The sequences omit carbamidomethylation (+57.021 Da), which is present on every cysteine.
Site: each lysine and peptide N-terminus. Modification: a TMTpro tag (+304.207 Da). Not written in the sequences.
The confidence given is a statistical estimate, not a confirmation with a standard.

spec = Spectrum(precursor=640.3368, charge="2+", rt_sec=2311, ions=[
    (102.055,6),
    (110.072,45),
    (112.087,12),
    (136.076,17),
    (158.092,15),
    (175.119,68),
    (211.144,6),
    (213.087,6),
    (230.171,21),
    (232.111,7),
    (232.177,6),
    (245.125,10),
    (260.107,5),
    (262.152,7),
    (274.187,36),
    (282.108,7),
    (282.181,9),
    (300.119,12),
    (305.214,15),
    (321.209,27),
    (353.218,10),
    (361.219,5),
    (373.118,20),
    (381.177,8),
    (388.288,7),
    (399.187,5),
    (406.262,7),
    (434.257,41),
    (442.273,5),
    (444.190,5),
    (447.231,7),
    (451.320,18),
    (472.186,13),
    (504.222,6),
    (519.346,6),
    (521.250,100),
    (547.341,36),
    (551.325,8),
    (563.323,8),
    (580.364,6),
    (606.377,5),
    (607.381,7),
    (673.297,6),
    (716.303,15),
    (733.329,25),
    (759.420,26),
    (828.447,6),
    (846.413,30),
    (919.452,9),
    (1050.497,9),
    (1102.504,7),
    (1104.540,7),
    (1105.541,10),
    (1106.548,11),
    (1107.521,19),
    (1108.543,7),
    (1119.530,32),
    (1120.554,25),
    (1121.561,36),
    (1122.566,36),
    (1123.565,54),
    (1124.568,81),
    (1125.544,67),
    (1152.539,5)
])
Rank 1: EIPDCVSR
Est. probability: 99%
Modified residues: only the fixed ones
Monoisotopic mass: 1278.6563 Da
Error: +2.2 ppm
Cleavages seen: 6 of 7
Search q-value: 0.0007
Order not shown by the fragments: P3-D4
Explained peaks: 102.06 E immonium, 112.09 R-NH3 immonium, 158.09 y1-NH3, 175.12 y1, 245.13 y2-NH3, 262.15 y2, 305.21 tag ion, 361.22 y3, 373.12 internal-PDC, 406.26 a1, 434.26 b1, 472.19 internal-PDCV, 504.22 y4-NH3, 519.35 a2, 521.25 y4, 547.34 b2, 716.30 y6-NH3, 733.33 y6, 759.42 b4, 846.41 y7, 919.45 b5

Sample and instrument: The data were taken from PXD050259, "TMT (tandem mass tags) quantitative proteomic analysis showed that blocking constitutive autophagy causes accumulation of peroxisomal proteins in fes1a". Sample species: Arabidopsis thaliana. The sample: material: seedlings; medium: MS solid medium. Enzyme used for proteolysis: trypsin. Instrument: Q Exactive HF, HCD.